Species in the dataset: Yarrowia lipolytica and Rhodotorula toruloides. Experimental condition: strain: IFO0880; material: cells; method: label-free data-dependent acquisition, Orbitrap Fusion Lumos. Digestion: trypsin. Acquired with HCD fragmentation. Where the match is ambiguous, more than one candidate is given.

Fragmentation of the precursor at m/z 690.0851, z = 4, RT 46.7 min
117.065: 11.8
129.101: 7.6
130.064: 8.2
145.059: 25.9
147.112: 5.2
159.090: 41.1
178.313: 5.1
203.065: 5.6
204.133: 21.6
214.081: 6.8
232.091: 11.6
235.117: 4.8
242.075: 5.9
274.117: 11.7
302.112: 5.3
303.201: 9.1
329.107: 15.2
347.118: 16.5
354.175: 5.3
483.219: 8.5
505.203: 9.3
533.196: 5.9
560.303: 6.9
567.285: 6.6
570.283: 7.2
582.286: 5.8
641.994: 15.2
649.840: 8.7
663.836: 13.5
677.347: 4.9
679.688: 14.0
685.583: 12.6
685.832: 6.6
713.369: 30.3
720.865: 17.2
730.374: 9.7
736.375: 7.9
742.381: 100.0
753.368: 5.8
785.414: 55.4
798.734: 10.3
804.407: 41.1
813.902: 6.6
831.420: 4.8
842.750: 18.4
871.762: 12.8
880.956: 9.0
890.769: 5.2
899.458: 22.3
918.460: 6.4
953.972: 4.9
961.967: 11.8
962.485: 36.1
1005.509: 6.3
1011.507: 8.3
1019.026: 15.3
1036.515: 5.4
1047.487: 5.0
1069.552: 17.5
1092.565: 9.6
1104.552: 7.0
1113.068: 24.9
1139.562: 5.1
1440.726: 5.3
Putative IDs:
1) SGSDWSTIYVRPTSSPHNPQQEVGK: very high, 99%
PTMs: none
Calculated monoisotopic mass: 2756.3154 Da
Precursor mass error: -1.5 ppm
Explained intensity: 81%
Neutral mass: 2756.311 Da
Peak assignments: 147.112 -> y1, 204.133 -> y2, 303.201 -> y3, 560.303 -> y5, 785.414 -> y7, 899.458 -> y8, 1036.515 -> y9, 567.285 -> y10^2, 753.368 -> y14^2, 831.420 -> y15^2, 880.956 -> y16^2, 962.485 -> y17^2, 641.994 -> y17^3, 1019.026 -> y18^2, 679.688 -> y18^3, 1069.552 -> y19^2, 713.369 -> y19^3, 1113.068 -> y20^2, 742.381 -> y20^3, 804.407 -> y21^3, 842.750 -> y22^3, 871.762 -> y23^3, 890.769 -> y24^3, 145.059 -> b2, 232.091 -> b3, 347.118 -> b4, 533.196 -> b5, 129.101 -> y1-18, 953.972 -> y17-17^2, 1104.552 -> y20-17^2, 214.081 -> b3-18, 329.107 -> b4-18, 117.065 -> a2, 505.203 -> a5, 685.583 -> precursor-18^4, 685.832 -> precursor-17^4, 203.065 -> internal SD, 235.117 -> internal PH, 274.117 -> internal WS, 302.112 -> internal DW, 354.175 -> internal PQQ, 483.219 -> internal PQQE, 582.286 -> internal PQQEV, 159.090 -> imm(W)